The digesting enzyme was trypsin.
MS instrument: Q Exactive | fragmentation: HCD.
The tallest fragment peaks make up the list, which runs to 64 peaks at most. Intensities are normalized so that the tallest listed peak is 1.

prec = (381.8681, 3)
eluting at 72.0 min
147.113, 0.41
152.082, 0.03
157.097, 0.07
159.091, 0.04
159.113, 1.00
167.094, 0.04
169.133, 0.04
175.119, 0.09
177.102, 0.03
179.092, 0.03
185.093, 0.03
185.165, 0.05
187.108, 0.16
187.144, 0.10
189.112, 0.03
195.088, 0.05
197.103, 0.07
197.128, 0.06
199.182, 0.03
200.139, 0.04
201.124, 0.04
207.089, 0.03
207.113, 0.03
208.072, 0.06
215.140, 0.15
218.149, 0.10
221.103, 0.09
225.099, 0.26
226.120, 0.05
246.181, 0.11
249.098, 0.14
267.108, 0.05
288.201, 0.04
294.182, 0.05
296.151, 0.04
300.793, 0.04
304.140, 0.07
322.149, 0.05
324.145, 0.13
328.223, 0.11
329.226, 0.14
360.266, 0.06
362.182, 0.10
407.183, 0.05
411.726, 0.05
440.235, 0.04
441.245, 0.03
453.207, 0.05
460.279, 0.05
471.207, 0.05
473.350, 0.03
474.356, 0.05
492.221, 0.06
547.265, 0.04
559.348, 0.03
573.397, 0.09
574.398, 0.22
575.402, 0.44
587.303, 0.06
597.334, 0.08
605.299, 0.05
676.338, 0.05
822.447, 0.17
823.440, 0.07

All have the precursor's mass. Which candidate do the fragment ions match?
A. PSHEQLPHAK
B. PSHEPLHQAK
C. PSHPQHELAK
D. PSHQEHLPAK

C, i.e. PSHPQHELAK. b and y ions matched to peaks: 6 for A, 6 for B, 10 for C and 6 for D.

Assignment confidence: confident, 99%
Interpreted peaks: y1+ at 147.113; a2+ at 157.097; b2+ at 185.093; y2-H2O+ at 200.139; y2-NH3+ at 201.124; y2+ at 218.149; b3-H2O+ at 304.140; b3+ at 322.149; b7++ at 407.183; y7++ at 411.726; y4+ at 460.279; b5+ at 547.265; y5+ at 597.334; y7+ at 822.447